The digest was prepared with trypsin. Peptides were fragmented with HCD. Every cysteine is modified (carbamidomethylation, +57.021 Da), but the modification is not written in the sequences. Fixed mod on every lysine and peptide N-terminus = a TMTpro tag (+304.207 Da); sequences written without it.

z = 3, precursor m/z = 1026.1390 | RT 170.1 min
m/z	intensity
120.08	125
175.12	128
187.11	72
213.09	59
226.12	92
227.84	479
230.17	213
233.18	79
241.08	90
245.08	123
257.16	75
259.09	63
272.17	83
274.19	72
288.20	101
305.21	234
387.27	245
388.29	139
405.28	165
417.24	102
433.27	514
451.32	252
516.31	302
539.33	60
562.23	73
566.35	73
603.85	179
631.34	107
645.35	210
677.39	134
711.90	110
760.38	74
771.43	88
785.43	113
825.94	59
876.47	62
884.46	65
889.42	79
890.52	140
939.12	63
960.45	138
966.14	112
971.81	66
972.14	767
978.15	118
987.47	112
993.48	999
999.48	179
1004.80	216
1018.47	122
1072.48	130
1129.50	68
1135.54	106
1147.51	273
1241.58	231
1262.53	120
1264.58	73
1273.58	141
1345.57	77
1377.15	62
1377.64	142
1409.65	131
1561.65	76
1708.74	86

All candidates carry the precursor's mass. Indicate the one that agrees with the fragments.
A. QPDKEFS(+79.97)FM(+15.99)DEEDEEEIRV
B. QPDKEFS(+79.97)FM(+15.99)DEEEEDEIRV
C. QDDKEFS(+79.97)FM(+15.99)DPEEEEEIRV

(B)
In terms of matched b and y ions, the counts are 13 for A, 15 for B and 6 for C.

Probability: 99%
Matched peaks: y2 at 274.19, y3 at 387.27, y4 at 516.31, y5 at 631.34, y6 at 760.38, y7 at 889.42, y8 at 1018.47, y9 at 1147.51, y10 at 1262.53, b1 at 433.27, b3 at 645.35, b4 2+ at 539.33, b5 2+ at 603.85, b6 2+ at 677.39, b16 2+ at 1345.57, y2-NH3 at 257.16, y9-H2O at 1129.50, y18-H3PO4 2+ at 1273.58, b7-H3PO4 2+ at 711.90, b8-H3PO4 2+ at 785.43, a1 at 405.28, precursor-H3PO4 3+ at 993.48, precursor-CH4SO 3+ at 1004.80, internal PD at 213.09, internal EE-H2O at 241.08, internal DE at 245.08, internal EE at 259.09, immonium F at 120.08, intact tag at 305.21